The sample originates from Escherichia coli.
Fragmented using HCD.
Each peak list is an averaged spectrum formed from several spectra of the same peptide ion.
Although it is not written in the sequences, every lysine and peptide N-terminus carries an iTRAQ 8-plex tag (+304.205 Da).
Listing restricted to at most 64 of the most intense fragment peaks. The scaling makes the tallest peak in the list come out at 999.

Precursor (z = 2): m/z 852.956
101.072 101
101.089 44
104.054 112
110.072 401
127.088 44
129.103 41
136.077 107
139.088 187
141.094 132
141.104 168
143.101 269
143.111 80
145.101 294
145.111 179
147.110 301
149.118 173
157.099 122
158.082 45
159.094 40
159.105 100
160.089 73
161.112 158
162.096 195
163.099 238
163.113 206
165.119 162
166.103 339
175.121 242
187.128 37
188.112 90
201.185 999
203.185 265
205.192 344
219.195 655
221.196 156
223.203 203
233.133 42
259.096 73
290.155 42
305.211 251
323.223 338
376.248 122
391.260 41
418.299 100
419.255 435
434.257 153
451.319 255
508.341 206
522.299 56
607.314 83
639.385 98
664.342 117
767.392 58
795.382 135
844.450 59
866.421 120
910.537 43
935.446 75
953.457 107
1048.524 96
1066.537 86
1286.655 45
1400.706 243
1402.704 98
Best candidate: NMGGMASLMGK (near certain, 99%)
Modifications: only the fixed ones | Molecular formula: C57[13C]14H125N19[15N]2O20S3 | Calculated monoisotopic mass: 1703.8982 Da | Explained intensity: 23% | From protein: Signal recognition particle protein (ffh, P0AGD7) | Organism: Escherichia coli
Annotation: 419.255 = b1 | 451.319 = y1 | 305.211 = intact tag | 508.341 = y2 | 795.382 = b5 | 866.421 = b6 | 664.342 = b4 | 104.054 = M immonium | 953.457 = b7 | 639.385 = y3 | 1048.524 = b8-18 | 1066.537 = b8 | 607.314 = b3 | 935.446 = b7-18 | 844.450 = parent-17(2+) | 767.392 = a5 | 522.299 = a2 | 1286.655 = y10 | 910.537 = y6 | 391.260 = a1